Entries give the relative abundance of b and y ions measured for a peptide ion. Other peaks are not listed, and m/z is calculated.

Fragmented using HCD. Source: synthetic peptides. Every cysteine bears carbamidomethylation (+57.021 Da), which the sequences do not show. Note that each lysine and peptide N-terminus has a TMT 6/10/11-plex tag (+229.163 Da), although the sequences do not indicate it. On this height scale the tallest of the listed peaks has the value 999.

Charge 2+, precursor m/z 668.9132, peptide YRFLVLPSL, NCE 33
	132.102 | 20 (y_1)
	219.134 | 130 (y_2)
	316.187 | 999 (y_3)
	393.234 | 10 (b_1)
	405.247 | 70 (b_4++)
	429.271 | 120 (y_4)
	454.781 | 270 (b_5++)
	511.323 | 739 (b_6++)
	549.335 | 20 (b_2)
	559.850 | 290 (b_7++)
	603.366 | 330 (b_8++)
	696.403 | 10 (b_3)
	809.487 | 40 (b_4)
	908.556 | 180 (b_5)
	944.593 | 10 (y_8)
	1021.640 | 460 (b_6)
	1205.724 | 10 (b_8)

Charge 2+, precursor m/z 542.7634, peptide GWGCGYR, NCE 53
	175.119 | 999 (y_1)
	287.192 | 569 (b_1)
	338.182 | 70 (y_2)
	395.204 | 120 (y_3)
	473.271 | 350 (b_2)
	530.292 | 390 (b_3)
	555.234 | 40 (y_4)
	612.256 | 80 (y_5)
	690.323 | 140 (b_4)
	747.345 | 70 (b_5)
	798.335 | 30 (y_6)

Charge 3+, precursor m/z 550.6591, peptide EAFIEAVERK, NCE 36
	266.692 | 420 (y_2++)
	331.213 | 150 (y_3++)
	359.213 | 270 (b_1)
	376.276 | 390 (y_1)
	380.748 | 30 (y_4++)
	416.266 | 999 (y_5++)
	430.250 | 250 (b_2)
	480.787 | 40 (y_6++)
	532.377 | 40 (y_2)
	537.329 | 80 (y_7++)
	577.318 | 649 (b_3)
	610.864 | 110 (y_8++)
	637.851 | 90 (b_9++)
	646.382 | 380 (y_9++)
	661.419 | 30 (y_3)
	690.402 | 410 (b_4)
	819.445 | 569 (b_5)
	831.525 | 50 (y_5)
	890.482 | 310 (b_6)
	960.568 | 80 (y_6)
	989.551 | 70 (b_7)
	1073.652 | 50 (y_7)
	1118.593 | 80 (b_8)
	1220.720 | 20 (y_8)
	1291.757 | 20 (y_9)

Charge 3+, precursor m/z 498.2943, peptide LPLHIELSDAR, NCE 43
	175.119 | 190 (y_1)
	246.156 | 889 (y_2)
	343.254 | 679 (b_1)
	345.729 | 210 (b_4++)
	361.183 | 20 (y_3)
	402.271 | 30 (b_5++)
	440.307 | 280 (b_2)
	448.215 | 40 (y_4)
	466.792 | 40 (b_6++)
	553.391 | 999 (b_3)
	561.299 | 130 (y_5)
	690.342 | 180 (y_6)
	690.450 | 50 (b_4)
	803.426 | 120 (y_7)
	940.485 | 10 (y_8)

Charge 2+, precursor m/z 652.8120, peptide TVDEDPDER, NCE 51
	175.119 | 609 (y_1)
	304.162 | 999 (y_2)
	331.218 | 180 (b_1)
	419.188 | 20 (y_3)
	430.286 | 50 (b_2)
	516.241 | 160 (y_4)
	545.313 | 200 (b_3)
	674.356 | 40 (b_4)
	789.383 | 80 (b_5)

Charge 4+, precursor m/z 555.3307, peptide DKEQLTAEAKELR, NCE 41
	175.119 | 745 (y_1)
	288.203 | 999 (y_2)
	345.197 | 254 (b_1)
	351.731 | 109 (b_2++)
	416.252 | 327 (b_3++)
	417.246 | 73 (y_3)
	423.274 | 327 (y_5++)
	480.282 | 654 (b_4++)
	487.795 | 36 (y_6++)
	523.314 | 164 (y_7++)
	536.824 | 327 (b_5++)
	573.838 | 182 (y_8++)
	587.348 | 291 (b_6++)
	601.359 | 272 (b_10+++)
	622.866 | 145 (b_7++)
	625.375 | 200 (y_12+++)
	630.380 | 109 (y_9++)
	644.373 | 636 (b_11+++)
	682.068 | 345 (b_12+++)
	687.387 | 690 (b_8++)
	694.409 | 91 (y_10++)
	722.906 | 91 (b_9++)
	758.930 | 54 (y_11++)
	845.541 | 36 (y_5)
	1045.620 | 54 (y_7)
	1146.668 | 73 (y_8)